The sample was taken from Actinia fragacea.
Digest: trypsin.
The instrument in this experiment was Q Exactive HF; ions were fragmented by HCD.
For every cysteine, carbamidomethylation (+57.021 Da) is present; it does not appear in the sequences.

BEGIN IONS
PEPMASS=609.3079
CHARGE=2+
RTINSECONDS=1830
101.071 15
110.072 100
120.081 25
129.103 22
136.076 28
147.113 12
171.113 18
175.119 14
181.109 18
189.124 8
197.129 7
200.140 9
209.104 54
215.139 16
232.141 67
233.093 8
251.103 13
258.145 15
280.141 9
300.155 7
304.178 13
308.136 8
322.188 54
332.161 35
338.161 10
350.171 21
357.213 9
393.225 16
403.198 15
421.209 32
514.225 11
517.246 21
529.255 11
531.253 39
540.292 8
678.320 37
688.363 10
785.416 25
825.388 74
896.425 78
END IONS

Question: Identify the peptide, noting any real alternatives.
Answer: {"LAHAFFPSDGR": "almost certain, 99%"}

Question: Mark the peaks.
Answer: 175.119 [y1], 232.141 [y2], 531.253 [y5], 678.320 [y6], 825.388 [y7], 896.425 [y8], 517.246 [y9++], 322.188 [b3], 393.225 [b4], 540.292 [b5], 514.225 [y5-NH3], 304.178 [b3-H2O], 181.109 [internal AH-CO], 209.104 [internal AH], 280.141 [internal AHA], 332.161 [internal FPS], 110.072 [H immonium], 120.081 [F immonium]

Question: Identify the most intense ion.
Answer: That's H immonium at m/z 110.072, in other words the immonium ion of histidine.

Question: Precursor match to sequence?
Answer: The calculated m/z comes out at 609.3067, for an error of +1.9 ppm.